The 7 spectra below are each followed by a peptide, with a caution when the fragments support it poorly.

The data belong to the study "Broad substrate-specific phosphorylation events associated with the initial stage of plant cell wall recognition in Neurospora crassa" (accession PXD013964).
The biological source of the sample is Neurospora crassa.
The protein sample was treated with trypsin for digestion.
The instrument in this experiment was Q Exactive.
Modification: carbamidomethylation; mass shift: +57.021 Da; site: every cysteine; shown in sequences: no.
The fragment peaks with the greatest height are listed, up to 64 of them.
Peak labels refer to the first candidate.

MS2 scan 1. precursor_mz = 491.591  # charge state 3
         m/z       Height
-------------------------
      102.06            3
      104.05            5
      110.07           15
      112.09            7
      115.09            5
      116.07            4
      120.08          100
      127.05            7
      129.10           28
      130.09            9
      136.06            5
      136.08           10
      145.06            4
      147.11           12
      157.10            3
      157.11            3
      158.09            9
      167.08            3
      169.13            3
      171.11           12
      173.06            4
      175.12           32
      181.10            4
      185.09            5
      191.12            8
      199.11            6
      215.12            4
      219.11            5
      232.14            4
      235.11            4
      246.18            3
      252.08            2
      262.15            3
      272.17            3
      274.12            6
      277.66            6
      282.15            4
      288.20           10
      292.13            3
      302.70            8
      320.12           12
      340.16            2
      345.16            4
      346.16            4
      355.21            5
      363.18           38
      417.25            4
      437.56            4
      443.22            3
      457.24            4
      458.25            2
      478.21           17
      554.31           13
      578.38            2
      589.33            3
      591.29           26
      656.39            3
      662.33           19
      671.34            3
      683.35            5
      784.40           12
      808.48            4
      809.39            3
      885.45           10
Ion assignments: y1 +K at 147.11 | y2 +V at 246.18 | b4 at 457.24 | b6 +VD at 671.34 | y1-H2O at 129.10 | y1-NH3 at 130.09 | b3-H2O at 340.16 | immonium E at 102.06
ID: KNDVVDPSSGVEVK (0.90)
Intensity explained: 11%

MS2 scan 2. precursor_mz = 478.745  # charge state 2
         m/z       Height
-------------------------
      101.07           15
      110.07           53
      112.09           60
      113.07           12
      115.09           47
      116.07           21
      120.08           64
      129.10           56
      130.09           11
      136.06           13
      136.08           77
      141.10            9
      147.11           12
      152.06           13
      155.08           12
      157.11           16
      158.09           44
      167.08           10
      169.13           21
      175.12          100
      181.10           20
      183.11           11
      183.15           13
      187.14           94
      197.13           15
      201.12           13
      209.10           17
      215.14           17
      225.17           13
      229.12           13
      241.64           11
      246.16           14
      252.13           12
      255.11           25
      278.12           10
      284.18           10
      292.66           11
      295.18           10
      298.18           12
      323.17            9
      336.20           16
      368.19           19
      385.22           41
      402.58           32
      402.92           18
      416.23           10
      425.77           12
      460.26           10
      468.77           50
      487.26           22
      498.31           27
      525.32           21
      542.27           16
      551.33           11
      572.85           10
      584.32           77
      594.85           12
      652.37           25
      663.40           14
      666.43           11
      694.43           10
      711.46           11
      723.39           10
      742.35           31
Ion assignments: y1 +R at 175.12 | y4 +YFG at 542.27 | y6 +AE at 742.35 | b2 +TL at 215.14 | y1-H2O at 157.11 | y1-NH3 at 158.09 | b2-H2O at 197.13 | a2 at 187.14 | immonium R-NH3 at 112.09 | immonium F at 120.08 | immonium Y at 136.08
ID: TLAEYFGR (0.90)
Intensity explained: 35%

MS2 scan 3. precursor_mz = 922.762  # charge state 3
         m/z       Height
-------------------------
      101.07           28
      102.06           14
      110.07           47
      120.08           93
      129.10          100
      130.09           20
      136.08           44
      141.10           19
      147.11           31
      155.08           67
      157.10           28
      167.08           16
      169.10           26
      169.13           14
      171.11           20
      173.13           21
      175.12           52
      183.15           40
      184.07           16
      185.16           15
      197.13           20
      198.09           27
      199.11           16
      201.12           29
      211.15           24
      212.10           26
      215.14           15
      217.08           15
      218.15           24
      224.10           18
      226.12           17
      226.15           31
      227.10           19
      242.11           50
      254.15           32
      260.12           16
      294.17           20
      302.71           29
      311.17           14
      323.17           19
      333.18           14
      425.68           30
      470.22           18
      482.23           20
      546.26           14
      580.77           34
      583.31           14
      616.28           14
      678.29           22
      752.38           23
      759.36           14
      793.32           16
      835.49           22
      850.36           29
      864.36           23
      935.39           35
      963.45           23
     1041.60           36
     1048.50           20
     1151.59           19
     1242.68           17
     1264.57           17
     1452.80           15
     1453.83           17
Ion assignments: y1 +K at 147.11 | y2 +A at 218.15 | y3 +D at 333.18 | y6 +SEE at 678.29 | y7 +D at 793.32 | y8 +A at 864.36 | y9 +A at 935.39 | y10 +L at 1048.50 | y12 +SE at 1264.57 | y15(2+) +PGV at 759.36 | b2 +RH at 294.17 | b6 at 850.36 | b6(2+) at 425.68 | b7 +L at 963.45 | b7(2+) at 482.23 | b8(2+) +Q at 546.26 | y1-H2O at 129.10 | y1-NH3 at 130.09 | y2-NH3 at 201.12 | b6-H3PO4 at 752.38 | b9-H2O(2+) at 580.77 | b10-H3PO4 at 1151.59 | b10-H2O(2+) at 616.28 | internal APG at 226.12 | internal PGV at 254.15 | internal PGVSE at 470.22 | internal PGVSEL at 583.31 | immonium Q at 101.07 | immonium E at 102.06 | immonium H at 110.07 | immonium F at 120.08
ID: RHS(+79.97)FLELQSAPGVSELAADSEEDAK (0.99)
Intensity explained: 51%

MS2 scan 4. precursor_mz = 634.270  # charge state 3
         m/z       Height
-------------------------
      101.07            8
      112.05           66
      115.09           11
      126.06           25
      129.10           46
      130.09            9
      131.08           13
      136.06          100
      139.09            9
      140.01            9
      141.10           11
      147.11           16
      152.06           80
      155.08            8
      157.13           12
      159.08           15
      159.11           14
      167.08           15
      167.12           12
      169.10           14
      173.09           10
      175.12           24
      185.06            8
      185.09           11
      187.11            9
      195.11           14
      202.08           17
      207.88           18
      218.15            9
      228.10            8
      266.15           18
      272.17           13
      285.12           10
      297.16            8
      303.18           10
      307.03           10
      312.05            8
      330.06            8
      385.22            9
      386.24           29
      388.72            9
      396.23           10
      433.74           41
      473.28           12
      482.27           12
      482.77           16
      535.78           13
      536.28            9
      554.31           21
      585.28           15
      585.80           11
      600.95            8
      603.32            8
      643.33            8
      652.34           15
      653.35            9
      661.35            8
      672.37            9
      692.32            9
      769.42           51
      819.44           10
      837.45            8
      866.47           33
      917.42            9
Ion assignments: y1 +R at 175.12 | y2 +Q at 303.18 | y6 at 603.32 | b2 +SN at 202.08 | b2-NH3 at 185.06 | b3-H3PO4 at 285.12 | immonium Q at 101.07
ID: SNT(+79.97)VS(+79.97)SVRSGYAASAQR (0.20) / SNT(+79.97)VSSVRSGY(+79.97)AASAQR (0.15) / SNTVS(+79.97)SVRSGY(+79.97)AASAQR (0.10) / SNT(+79.97)VSSVRS(+79.97)GYAASAQR (0.10) / anything else (0.45)
Too few site-determining ions to place the modification firmly.

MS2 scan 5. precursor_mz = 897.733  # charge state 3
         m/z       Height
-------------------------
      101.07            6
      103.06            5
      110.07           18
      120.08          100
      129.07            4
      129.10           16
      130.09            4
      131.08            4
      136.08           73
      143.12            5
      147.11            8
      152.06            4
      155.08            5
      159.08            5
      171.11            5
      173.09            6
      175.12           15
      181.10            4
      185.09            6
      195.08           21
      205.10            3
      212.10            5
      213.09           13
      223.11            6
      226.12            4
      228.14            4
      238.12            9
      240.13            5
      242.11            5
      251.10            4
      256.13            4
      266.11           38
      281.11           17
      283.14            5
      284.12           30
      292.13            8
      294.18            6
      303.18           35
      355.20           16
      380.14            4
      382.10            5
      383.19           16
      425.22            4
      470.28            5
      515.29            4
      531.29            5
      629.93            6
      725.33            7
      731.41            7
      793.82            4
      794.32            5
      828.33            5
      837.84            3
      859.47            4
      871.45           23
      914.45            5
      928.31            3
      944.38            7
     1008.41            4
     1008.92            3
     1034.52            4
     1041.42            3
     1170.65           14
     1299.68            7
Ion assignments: y1 +R at 175.12 | y2 +Q at 303.18 | y4 +LD at 531.29 | y6 +SI at 731.41 | y7 +Q at 859.47 | y10 +PTL at 1170.65 | y11 +E at 1299.68 | b3 +(+42.01)-S(+79.97)TA at 382.10 | b2-H3PO4 at 213.09 | b3-H3PO4 at 284.12 | b4-H3PO4 at 383.19 | immonium Q at 101.07 | immonium H at 110.07
ID: (+42.01)-S(+79.97)TAVINADDDHMEPTLQSILDQR (0.65) / (+42.01)-ST(+79.97)AVINADDDHMEPTLQSILDQR (0.20)
Too few site-determining ions to place the modification firmly.

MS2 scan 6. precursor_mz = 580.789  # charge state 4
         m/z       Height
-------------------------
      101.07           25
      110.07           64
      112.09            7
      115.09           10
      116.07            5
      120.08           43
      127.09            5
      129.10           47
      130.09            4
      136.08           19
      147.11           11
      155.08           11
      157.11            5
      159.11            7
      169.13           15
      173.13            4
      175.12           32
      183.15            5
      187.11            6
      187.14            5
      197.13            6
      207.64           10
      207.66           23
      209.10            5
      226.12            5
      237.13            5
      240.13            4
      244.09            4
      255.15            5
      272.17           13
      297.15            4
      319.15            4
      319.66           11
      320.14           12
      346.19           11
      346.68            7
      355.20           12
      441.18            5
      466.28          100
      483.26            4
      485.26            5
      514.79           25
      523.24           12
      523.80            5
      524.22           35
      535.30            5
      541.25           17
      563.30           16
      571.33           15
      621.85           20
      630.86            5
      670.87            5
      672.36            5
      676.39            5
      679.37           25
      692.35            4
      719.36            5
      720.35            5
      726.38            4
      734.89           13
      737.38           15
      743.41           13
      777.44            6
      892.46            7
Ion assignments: y1 +R at 175.12 | y2 +P at 272.17 | y4 +PP at 466.28 | b5 at 541.25 | b6(2+) +P at 319.66 | b7 +V at 737.38 | y1-H2O at 157.11 | y2-NH3 at 255.15 | y5-H3PO4 at 535.30 | y6-H3PO4 at 672.36 | y9-H3PO4(2+) at 514.79 | y10-H3PO4(2+) at 571.33 | y11-H3PO4(2+) at 621.85 | y12-H3PO4(2+) at 679.37 | y13-H3PO4(2+) at 743.41 | b3-H2O at 319.15 | b3-NH3 at 320.14 | b5-H2O at 523.24 | b5-NH3 at 524.22 | b7-H2O at 719.36 | b7-NH3 at 720.35 | a1 at 101.07 | internal GP-CO at 127.09 | internal GP at 155.08 | internal PV-CO at 169.13 | internal PV at 197.13 | internal AH at 209.10 | internal QD at 244.09 | immonium H at 110.07 | immonium R-NH3 at 112.09 | immonium F at 120.08
ID: QAHFGPVQDTLTVRHS(+79.97)PPPR (0.95)
Intensity explained: 66%

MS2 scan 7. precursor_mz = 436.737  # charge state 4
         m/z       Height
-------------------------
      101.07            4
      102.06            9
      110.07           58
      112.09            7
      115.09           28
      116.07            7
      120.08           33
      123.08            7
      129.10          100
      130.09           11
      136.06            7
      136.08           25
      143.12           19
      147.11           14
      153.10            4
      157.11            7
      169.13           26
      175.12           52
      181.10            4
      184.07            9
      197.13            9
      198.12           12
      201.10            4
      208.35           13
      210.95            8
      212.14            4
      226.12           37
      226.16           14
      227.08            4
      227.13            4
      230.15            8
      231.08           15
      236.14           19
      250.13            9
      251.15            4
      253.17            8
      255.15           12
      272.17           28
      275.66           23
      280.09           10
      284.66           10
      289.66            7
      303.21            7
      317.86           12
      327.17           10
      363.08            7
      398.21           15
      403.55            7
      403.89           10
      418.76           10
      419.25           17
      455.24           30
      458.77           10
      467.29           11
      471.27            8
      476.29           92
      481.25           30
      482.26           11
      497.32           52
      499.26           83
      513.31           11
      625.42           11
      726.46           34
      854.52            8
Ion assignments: y1 +R at 175.12 | y2 +P at 272.17 | y4 +PK at 497.32 | y5 +K at 625.42 | y6 +T at 726.46 | y7 +Q at 854.52 | y8(2+) +P at 476.29 | y8(3+) at 317.86 | y1-H2O at 157.11 | y2-NH3 at 255.15 | y7-H2O(2+) at 418.76 | y7-NH3(2+) at 419.25 | y8-H2O(2+) at 467.29 | b4-H3PO4 at 398.21 | b5-H3PO4 at 499.26 | b5-H3PO4(2+) at 250.13 | internal PQT at 327.17 | immonium Q at 101.07 | immonium R-NH3 at 112.09
ID: RTAS(+79.97)TPVPQTKPKPR (0.50) / RTAST(+79.97)PVPQTKPKPR (0.35) / RT(+79.97)ASTPVPQTKPKPR (0.15)
Too few site-determining ions to place the modification firmly.